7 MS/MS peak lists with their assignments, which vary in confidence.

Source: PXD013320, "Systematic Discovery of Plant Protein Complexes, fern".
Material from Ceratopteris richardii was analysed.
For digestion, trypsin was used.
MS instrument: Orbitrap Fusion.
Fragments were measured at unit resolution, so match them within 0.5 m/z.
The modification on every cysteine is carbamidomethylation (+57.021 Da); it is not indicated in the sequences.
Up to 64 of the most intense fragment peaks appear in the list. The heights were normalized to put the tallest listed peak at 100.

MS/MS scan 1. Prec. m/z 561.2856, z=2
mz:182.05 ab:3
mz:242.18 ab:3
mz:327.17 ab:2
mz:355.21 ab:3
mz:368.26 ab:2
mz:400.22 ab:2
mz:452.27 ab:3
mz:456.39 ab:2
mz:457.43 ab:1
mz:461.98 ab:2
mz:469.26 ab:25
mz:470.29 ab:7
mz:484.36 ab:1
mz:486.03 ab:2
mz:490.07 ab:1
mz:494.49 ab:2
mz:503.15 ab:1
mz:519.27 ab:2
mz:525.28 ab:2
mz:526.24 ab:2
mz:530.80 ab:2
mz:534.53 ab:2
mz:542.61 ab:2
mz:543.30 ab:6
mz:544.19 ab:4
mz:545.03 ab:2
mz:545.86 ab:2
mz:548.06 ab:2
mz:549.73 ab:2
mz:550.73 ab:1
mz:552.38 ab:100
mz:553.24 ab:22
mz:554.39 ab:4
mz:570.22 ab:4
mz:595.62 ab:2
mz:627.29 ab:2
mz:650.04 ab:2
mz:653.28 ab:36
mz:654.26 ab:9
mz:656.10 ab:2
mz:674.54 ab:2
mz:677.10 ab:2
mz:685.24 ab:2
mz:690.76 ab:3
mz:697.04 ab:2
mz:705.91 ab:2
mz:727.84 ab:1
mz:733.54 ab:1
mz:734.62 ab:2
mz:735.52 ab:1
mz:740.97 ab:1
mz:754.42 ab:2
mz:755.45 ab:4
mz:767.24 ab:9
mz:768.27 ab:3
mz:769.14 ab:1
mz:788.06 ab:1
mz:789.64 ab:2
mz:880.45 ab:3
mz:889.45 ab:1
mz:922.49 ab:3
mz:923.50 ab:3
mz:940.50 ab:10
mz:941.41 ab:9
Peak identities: 182.05 is y1 +Y, 368.26 is y2 +W, 653.28 is y5 +TPS, 767.24 is y6 +N, 880.45 is y7 +L, 242.18 is b3 +AGI, 355.21 is b4 +L, 469.26 is b5 +N, 570.22 is b6 +T, 940.50 is b9 +PSW, 452.27 is b5-NH3, 922.49 is b9-H2O, 923.50 is b9-NH3, 327.17 is a4, 552.38 is precursor-H2O++, 470.29 is b5 M+1, 654.26 is y5 M+1, 768.27 is y6 M+1
What it could be:
- AGILNTPSWY - 99%
Modified residues: none
Monoisotopic mass: 1120.5553 Da
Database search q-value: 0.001
Measured neutral mass: 1120.557 Da
Cleavage: one end was not made by the enzyme

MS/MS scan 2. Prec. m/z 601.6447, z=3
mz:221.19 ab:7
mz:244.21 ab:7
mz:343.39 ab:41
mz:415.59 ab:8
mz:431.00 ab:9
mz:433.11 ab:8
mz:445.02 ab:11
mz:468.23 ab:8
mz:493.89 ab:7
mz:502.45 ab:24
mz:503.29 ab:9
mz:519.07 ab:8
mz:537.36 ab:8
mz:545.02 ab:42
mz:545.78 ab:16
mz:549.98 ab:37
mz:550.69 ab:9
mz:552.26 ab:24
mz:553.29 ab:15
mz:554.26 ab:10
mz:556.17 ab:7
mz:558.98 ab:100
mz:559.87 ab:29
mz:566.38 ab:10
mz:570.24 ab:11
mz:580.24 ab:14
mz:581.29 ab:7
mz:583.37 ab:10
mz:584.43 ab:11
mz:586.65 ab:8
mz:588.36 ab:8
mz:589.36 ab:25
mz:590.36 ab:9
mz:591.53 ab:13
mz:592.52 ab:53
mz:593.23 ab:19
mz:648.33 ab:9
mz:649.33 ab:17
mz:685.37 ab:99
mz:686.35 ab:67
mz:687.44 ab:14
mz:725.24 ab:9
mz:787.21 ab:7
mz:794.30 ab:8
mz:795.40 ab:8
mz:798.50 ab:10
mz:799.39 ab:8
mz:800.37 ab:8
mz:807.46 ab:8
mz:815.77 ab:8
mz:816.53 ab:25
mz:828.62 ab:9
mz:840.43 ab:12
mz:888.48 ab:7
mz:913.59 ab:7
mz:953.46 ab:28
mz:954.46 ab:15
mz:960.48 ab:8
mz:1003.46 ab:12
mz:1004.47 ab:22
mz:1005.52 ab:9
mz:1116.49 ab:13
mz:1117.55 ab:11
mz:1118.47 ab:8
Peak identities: 588.36 is y5, 685.37 is y6 +P, 798.50 is y7 +L, 913.59 is y8 +D, 815.77 is y15++, 888.48 is b9, 445.02 is b9++, 1003.46 is b10 +D, 502.45 is b10++, 1116.49 is b11 +L, 558.98 is b11++, 244.21 is y2-H2O, 570.24 is y5-H2O, 549.98 is b11-H2O++, 468.23 is a5
What it could be:
- GLSTHTSGFDLPLNVDK with an M+2 precursor - 90%
Modified residues: none
Monoisotopic mass: 1799.9054 Da
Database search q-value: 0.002
Measured neutral mass: 1801.912 Da (M+2 peak)

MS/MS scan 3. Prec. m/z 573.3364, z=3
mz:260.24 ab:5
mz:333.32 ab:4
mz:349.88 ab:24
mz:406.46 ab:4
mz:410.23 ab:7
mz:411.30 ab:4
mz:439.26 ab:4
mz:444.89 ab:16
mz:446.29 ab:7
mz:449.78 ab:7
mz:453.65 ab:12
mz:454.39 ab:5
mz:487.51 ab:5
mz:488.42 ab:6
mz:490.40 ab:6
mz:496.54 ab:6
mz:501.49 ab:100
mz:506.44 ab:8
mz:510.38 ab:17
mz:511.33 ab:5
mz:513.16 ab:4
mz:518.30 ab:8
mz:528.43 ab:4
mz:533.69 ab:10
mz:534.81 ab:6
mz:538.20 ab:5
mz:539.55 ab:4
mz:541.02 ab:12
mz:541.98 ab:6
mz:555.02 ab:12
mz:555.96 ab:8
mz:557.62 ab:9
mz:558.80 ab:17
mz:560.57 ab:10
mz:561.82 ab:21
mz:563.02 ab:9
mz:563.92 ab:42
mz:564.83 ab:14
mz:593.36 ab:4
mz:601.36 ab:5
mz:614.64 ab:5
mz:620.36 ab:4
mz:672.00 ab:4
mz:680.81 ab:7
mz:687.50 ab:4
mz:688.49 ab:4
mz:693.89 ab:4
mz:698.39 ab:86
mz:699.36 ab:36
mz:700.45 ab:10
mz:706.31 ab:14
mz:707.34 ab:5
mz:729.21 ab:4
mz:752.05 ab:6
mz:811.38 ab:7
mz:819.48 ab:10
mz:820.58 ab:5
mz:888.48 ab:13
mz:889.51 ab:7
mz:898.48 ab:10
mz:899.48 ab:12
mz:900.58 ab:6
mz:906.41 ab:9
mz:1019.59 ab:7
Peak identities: 260.24 is y2 +LK, 601.36 is y5 +ILD, 698.39 is y6 +P, 349.88 is y6++, 406.46 is y7++ +L, 898.48 is y8 +S, 449.78 is y8++, 506.44 is y9++ +I, 706.31 is b6, 819.48 is b7 +I, 410.23 is b7++, 906.41 is b8 +S, 453.65 is b8++, 1019.59 is b9 +L, 510.38 is b9++, 558.80 is b10++ +P, 672.00 is b12++ +IL, 444.89 is b8-H2O++, 501.49 is b9-H2O++, 699.36 is y6 M+1, 707.34 is b6 M+1, 820.58 is b7 M+1
What it could be:
- RLYESGISLPILDLK with an M+1 precursor - 99%
Modified residues: none
Monoisotopic mass: 1715.9822 Da
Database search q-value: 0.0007
Source protein: Lipoxygenase (KP509_04G085100, A0A8T2UYV8)
Measured neutral mass: 1716.987 Da (M+1 peak)

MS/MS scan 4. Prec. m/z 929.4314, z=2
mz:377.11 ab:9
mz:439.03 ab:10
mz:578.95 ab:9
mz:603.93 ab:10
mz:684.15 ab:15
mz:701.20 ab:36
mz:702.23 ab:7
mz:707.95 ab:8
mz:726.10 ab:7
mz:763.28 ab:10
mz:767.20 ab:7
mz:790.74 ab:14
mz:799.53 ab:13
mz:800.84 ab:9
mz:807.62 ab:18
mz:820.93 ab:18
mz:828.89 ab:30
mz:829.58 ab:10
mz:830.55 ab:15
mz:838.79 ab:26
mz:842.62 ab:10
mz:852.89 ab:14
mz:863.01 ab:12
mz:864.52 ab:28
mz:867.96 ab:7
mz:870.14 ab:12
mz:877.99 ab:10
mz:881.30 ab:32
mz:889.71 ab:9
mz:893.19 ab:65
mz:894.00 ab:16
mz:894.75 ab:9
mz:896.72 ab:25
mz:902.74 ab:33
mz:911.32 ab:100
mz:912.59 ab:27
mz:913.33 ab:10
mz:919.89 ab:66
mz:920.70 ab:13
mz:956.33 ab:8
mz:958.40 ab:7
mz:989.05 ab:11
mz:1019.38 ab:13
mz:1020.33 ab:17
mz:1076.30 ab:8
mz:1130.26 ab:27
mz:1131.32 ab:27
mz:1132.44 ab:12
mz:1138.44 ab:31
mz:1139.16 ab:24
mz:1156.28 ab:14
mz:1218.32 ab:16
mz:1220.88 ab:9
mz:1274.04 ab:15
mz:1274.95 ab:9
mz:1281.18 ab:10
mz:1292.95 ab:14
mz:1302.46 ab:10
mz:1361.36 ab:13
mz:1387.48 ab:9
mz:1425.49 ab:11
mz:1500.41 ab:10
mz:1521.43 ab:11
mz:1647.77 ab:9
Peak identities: 763.28 is y6, 1019.38 is y8 +QQ, 1387.48 is y12, 807.62 is y14++ +PE, 864.52 is y15++ +N, 701.20 is b7, 684.15 is b7-NH3, 1076.30 is b10-H2O, 578.95 is y9++ or y4, 919.89 is precursor-H2O++, 702.23 is b7 M+1
What it could be:
- ENPESGSHQQLAQEFR with an M+1 precursor - 99%
Modified residues: none
Monoisotopic mass: 1855.8449 Da
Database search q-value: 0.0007
Source protein: Phospholipase D (KP509_39G037700, A0A8T2Q0Q0)
Measured neutral mass: 1856.848 Da (M+1 peak)

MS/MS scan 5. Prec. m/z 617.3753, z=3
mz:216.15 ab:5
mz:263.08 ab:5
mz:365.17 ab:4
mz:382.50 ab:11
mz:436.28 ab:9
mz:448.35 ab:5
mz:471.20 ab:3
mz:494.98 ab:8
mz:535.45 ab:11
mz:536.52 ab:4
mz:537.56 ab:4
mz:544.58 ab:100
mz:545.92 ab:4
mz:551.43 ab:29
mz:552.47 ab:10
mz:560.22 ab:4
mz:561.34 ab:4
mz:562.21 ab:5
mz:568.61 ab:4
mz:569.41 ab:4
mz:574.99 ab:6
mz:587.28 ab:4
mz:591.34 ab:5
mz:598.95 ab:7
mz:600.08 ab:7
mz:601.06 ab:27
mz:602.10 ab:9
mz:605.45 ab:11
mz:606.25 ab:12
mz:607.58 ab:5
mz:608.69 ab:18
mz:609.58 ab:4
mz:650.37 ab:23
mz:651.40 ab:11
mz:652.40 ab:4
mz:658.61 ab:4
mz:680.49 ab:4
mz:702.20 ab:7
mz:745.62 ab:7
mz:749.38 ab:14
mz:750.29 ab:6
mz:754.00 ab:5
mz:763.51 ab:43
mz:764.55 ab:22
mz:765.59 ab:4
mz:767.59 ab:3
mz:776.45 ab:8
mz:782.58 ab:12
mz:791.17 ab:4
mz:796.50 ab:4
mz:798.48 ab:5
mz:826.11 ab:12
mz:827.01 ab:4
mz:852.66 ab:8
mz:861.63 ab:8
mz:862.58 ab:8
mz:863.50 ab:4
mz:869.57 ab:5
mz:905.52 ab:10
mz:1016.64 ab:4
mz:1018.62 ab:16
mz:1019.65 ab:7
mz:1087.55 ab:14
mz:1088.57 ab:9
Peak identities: 448.35 is y4, 535.45 is y5 +S, 749.38 is y7 +VD, 862.58 is y8 +L, 1087.55 is y10 +PQ, 544.58 is y10++, 791.17 is y15++, 763.51 is b7, 382.50 is b7++, 494.98 is b9++ +PQ, 658.61 is b12++ +LVD, 702.20 is b13++ +S, 852.66 is b16++ +STL, 551.43 is b5 or b10++, 601.06 is y11++ or b11++, 650.37 is y6 or b6, 536.52 is y5 M+1, 750.29 is y7 M+1, 764.55 is b7 M+1, 863.50 is y8 M+1, 1088.57 is y10 M+1
What it could be:
- LRPAIVLPQLVDSSTLK - 99%
Modified residues: none
Monoisotopic mass: 1849.1037 Da
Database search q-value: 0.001
Source protein: 3-isopropylmalate dehydrogenase (KP509_37G068000, A0A8T2Q8P5)
Measured neutral mass: 1849.104 Da
Cleavage: one end was not made by the enzyme

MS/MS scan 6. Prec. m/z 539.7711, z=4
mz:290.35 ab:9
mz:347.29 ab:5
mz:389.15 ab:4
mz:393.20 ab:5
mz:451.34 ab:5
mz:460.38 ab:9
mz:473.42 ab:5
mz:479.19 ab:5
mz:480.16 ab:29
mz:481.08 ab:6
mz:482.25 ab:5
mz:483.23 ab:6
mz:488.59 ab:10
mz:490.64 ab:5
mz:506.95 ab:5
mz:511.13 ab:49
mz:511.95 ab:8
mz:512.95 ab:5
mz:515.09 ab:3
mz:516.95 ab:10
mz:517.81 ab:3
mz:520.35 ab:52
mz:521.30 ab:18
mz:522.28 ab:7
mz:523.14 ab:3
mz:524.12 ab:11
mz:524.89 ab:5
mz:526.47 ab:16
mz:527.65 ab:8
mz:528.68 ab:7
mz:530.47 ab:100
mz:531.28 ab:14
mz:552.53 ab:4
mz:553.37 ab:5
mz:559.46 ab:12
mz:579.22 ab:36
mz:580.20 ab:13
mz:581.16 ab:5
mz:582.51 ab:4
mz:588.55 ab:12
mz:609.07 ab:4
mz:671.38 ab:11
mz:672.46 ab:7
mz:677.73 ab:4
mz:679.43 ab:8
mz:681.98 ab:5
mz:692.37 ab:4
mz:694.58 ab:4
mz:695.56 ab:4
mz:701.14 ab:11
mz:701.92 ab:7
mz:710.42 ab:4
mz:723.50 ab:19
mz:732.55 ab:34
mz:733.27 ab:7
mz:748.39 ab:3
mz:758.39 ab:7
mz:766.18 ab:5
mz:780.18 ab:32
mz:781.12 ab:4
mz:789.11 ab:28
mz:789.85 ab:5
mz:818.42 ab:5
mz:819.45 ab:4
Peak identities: 393.20 is y3 +MDK, 480.16 is y4 +S, 579.22 is y5 +V, 290.35 is y5++, 692.37 is y6 +I, 516.95 is b10++, 732.55 is b15++, 488.59 is b15+++, 789.11 is b16++ +I, 526.47 is b16+++, 559.46 is b17+++ +V, 588.55 is b18+++ +S, 671.38 is y13-H2O++, 723.50 is b15-H2O++, 481.08 is y4 M+1, 580.20 is y5 M+1
What it could be:
- LGGHFVQGHVDGTGTIVSMDK with an M+1 precursor - 75%
Measured neutral mass: 2155.055 Da (M+1 peak)

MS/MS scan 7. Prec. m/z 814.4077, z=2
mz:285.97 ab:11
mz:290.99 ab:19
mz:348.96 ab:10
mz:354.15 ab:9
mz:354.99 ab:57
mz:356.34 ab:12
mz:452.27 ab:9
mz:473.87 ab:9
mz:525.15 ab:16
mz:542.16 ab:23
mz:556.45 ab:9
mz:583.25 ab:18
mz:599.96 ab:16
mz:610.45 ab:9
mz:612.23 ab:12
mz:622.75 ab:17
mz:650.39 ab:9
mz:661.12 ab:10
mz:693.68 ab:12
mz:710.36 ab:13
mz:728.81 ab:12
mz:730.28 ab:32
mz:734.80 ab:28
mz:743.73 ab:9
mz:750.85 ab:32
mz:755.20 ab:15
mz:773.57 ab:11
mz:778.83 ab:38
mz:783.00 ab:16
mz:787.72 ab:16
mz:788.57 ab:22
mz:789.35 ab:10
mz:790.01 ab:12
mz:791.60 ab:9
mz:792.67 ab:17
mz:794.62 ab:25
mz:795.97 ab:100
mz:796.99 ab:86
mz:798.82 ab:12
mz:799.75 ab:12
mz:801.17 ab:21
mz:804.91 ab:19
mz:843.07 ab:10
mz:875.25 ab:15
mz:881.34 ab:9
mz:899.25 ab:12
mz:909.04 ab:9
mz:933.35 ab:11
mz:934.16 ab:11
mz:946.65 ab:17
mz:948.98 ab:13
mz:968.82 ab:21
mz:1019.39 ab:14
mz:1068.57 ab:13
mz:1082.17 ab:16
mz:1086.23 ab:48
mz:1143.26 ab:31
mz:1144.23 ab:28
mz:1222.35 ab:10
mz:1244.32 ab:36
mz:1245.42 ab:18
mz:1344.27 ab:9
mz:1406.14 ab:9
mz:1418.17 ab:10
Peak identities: 348.96 is y3 +SSR, 730.28 is y7, 1086.23 is y11, 1143.26 is y12 +G, 1244.32 is y13 +T, 622.75 is y13++, 778.83 is y16++ +VNV, 542.16 is b6, 1222.35 is b13, 525.15 is b6-NH3, 1245.42 is y13 M+1
What it could be:
- AVNVTGPN(deam)GSPVQGSSR - 40%
Measured neutral mass: 1626.801 Da